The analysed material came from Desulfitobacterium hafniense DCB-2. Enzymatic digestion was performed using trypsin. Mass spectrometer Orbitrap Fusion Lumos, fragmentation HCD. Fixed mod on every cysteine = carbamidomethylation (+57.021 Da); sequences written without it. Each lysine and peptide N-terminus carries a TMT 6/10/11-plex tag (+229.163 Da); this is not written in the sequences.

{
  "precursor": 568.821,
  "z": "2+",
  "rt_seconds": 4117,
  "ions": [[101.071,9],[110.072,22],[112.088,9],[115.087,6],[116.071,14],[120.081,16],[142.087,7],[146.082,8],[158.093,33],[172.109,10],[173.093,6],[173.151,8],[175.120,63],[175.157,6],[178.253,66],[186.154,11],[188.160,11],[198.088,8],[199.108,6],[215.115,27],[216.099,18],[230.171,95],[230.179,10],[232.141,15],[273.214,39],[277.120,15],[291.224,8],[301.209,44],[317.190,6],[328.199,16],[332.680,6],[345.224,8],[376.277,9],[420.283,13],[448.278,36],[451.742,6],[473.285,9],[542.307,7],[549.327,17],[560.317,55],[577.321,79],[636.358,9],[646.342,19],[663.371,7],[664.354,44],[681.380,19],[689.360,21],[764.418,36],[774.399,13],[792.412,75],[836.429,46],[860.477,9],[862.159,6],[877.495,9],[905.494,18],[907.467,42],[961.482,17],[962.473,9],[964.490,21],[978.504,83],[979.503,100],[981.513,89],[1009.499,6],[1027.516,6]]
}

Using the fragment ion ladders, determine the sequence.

The precursor sits at m/z 568.821 with charge 2+, so the neutral mass is 1135.627 Da.

y ladder (C-terminus first), start = water + proton (19.018):
y1 175.120: +156.102 = R
y2 232.141: +57.021 = G
y3 345.224: +113.083 = L/I
y4 473.285: +128.061 = Q
y5 560.317: +87.032 = S
y6 689.360: +129.043 = E
y7 836.429: +147.069 = F
Intact peptide (MH+) less the final y ion: 300.21 = A with the terminal +229.16

Stepping through the b ions from the N-terminus, beginning from a proton (1.007):
b1 301.209: +300.202 = A with the terminal +229.16
b2 448.278: +147.069 = F
b3 577.321: +129.043 = E
b4 664.354: +87.033 = S
b5 792.412: +128.058 = Q
b6 905.494: +113.082 = L/I
End of the b ladder to MH+ - H2O: 213.13 = perhaps G + R, or N + V (order unknown)

The peptide comes out as AFESQLGR, calculated mass 1135.619 Da. Telling L from I takes more than these masses.

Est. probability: 0.99
Annotation: 175.12 = y1, 232.14 = y2, 345.22 = y3, 473.29 = y4, 560.32 = y5, 689.36 = y6, 836.43 = y7, 301.21 = b1, 448.28 = b2, 577.32 = b3, 664.35 = b4, 792.41 = b5, 905.49 = b6, 158.09 = y1-NH3, 215.12 = y2-NH3, 328.20 = y3-NH3, 542.31 = y5-H2O, 646.34 = b4-H2O, 774.40 = b5-H2O, 273.21 = a1, 420.28 = a2, 549.33 = a3, 636.36 = a4, 764.42 = a5, 198.09 = internal-SQ-H2O, 216.10 = internal-SQ, 277.12 = internal-FE, 101.07 = imm(Q), 112.09 = imm(R-NH3), 120.08 = imm(F), 230.17 = intact tag